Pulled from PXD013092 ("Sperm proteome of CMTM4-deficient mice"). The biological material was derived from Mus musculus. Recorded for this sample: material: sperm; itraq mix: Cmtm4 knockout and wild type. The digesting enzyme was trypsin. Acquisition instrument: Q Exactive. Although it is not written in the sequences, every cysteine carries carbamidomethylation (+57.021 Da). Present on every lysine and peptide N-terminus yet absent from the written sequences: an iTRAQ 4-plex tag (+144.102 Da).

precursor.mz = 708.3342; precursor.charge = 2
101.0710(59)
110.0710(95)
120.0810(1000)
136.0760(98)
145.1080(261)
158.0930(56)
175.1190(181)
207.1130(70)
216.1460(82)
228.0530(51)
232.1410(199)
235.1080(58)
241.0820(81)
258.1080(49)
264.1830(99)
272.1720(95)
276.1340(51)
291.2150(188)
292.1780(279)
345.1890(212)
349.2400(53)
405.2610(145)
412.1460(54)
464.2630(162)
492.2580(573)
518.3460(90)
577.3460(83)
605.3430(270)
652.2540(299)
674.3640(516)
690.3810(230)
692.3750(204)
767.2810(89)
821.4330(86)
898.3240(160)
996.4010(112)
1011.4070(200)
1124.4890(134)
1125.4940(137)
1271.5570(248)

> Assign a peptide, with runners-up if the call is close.
FILMDCMEGR [99%]

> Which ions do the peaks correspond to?
120.08 -> immonium F; 652.25 -> y(5); 292.18 -> b(1); 145.11 -> tag ion; 1011.41 -> y(8); 232.14 -> y(2); 175.12 -> y(1); 898.32 -> y(7); 405.26 -> b(2); 1125.49 -> y(9) iso1; 1124.49 -> y(9); 264.18 -> a(1); 518.35 -> b(3); 767.28 -> y(6); 158.09 -> y(1)-NH3

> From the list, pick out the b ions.
b1, b2 and b3.

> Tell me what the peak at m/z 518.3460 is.
The peak at m/z 518.3460 is the ion b(3), which here means the first 3 residues (FIL), charge 1+.

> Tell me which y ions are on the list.
y1, y2, y5, y6, y7, y8 and y9.